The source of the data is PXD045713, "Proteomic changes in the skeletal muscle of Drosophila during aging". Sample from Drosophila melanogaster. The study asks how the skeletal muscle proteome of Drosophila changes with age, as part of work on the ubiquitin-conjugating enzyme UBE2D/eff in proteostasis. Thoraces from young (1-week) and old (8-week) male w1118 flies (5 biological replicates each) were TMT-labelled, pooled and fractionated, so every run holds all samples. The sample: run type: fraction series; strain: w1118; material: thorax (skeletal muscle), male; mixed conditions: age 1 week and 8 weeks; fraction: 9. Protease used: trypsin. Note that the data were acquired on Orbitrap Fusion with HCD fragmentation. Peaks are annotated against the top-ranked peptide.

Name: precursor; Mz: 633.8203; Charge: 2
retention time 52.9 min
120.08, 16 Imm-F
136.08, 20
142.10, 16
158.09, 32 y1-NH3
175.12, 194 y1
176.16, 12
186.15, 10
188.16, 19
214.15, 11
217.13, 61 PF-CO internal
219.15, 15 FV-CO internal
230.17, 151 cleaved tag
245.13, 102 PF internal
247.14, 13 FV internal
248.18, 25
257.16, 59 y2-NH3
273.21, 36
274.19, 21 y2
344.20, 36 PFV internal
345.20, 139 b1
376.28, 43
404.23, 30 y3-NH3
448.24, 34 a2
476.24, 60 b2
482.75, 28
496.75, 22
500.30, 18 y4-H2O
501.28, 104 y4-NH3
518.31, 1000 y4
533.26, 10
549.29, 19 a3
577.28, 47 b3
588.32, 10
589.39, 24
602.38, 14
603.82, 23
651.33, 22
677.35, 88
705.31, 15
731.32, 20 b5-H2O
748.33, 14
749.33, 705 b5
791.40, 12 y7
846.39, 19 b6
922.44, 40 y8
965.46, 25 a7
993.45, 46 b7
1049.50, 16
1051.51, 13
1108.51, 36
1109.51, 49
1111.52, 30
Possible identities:
1. [TMT6plex]-DMTGDPFVR [99%]
Formula: C52[13C]4H88N13[15N]O17S | Theoretical neutral mass: 1265.6277 Da | Precursor error: -1.3 ppm | Matched intensity: 83% | Bond coverage: 7 of 8 | Protein match: Asperous, isoform A (aspr, Q9W5X1) | Neutral mass: 1265.626 Da | Order not fixed by the main ion series: G4-D5